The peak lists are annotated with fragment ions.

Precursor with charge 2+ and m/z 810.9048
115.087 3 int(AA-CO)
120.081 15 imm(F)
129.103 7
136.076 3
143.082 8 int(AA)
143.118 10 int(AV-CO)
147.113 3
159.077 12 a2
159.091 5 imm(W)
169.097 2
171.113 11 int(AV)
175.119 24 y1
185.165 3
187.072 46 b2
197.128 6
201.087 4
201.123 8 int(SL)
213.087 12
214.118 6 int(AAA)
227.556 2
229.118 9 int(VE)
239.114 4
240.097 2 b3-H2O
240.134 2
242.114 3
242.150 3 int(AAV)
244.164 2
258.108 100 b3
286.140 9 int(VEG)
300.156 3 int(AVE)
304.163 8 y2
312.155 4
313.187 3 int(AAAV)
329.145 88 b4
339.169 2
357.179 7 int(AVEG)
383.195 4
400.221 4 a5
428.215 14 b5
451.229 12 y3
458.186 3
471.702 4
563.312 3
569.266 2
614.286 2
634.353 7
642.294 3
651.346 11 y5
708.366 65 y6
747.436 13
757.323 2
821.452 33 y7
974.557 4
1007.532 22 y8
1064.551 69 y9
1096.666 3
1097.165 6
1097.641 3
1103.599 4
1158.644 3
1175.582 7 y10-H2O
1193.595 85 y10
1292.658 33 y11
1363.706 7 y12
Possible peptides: {"DAAAVEGWLGSLFER": "very strong"}
Mods: none
Calculated mass: 1619.7944 Da
Bond coverage: 12 of 14
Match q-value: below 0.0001
Precursor neutral mass: 1619.795 Da
Order taken from the database: D1-A2, S11-L12

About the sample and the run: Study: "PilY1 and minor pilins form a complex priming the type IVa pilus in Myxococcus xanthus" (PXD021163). The sample was sourced from Myxococcus xanthus DK 1622. Sample conditions: strain: DK1622 derivative. Protease for the digest: trypsin. Instrument: Q Exactive.